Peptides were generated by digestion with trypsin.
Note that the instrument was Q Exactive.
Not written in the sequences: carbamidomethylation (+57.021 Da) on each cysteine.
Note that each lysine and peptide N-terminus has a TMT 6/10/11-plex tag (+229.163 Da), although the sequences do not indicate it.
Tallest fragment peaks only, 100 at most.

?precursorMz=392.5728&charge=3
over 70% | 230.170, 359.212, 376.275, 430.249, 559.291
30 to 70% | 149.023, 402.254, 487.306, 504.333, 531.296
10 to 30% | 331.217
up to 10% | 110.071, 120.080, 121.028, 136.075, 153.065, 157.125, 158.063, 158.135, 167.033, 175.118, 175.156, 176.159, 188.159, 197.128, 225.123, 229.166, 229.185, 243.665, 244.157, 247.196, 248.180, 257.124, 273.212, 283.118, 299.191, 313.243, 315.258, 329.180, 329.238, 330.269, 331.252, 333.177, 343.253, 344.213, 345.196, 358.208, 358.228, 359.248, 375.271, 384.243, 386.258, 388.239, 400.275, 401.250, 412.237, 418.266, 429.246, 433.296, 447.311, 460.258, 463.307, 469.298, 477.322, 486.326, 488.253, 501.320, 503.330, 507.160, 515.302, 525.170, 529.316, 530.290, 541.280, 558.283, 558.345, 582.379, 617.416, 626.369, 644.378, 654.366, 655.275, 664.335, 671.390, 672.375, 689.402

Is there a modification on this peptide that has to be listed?
No reportable modification.

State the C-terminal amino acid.
Lysine [K].

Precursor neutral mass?
It is 1174.697 Da, since (m/z − 1.00728) × 3 gives that value.

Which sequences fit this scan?
EAELGAK
Probability: 95%

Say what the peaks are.
376.275 → y1
447.311 → y2
504.333 → y3
617.416 → y4
359.212 → b1
430.249 → b2
559.291 → b3
672.375 → b4
359.248 → y1-NH3
487.306 → y3-NH3
244.157 → y3-NH3++
412.237 → b2-H2O
541.280 → b3-H2O
654.366 → b4-H2O
331.217 → a1
402.254 → a2
531.296 → a3
644.378 → a4
230.170 → cleaved tag

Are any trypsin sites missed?
None present.

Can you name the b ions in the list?
b1, b2, b3 and b4.

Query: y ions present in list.
y1, y2, y3 and y4.

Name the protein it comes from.
Polyadenylate-binding protein 4 (PABPC4, Q13310), residues 180 to 186.